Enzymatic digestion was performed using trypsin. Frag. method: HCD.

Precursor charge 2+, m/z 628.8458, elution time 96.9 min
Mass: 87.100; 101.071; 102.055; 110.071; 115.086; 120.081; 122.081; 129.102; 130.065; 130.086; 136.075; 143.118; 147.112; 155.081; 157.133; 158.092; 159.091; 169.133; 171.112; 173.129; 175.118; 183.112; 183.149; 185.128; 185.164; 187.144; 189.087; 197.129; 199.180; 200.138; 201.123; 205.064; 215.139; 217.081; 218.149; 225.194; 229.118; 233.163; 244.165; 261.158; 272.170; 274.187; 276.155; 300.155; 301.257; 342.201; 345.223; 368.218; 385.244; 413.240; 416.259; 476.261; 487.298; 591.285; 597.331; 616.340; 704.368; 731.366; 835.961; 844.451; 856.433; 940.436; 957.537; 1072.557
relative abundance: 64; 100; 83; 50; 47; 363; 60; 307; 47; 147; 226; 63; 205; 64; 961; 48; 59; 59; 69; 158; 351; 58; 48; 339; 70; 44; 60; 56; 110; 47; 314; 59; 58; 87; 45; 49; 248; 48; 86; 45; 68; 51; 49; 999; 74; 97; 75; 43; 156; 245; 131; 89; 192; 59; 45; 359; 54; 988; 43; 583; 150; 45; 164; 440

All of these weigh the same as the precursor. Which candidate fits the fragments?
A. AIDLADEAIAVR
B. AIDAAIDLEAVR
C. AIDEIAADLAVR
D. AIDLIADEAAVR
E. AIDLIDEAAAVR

It's E: AIDLIDEAAAVR.

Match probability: 99%
Interpreted peaks:
ion	m/z
y1	175.118
y2	274.187
y3	345.223
y4	416.259
y5	487.298
y6	616.340
y7	731.366
y8	844.451
y9	957.537
y10	1072.557
b2	185.128
b3	300.155
b4	413.240
y1-NH3	158.092
a2	157.133
a4	385.244
int(AV-CO)	143.118
int(AV)	171.112
int(ID-CO)	201.123
int(ID)	229.118
int(IDL)	342.201
immonium E	102.055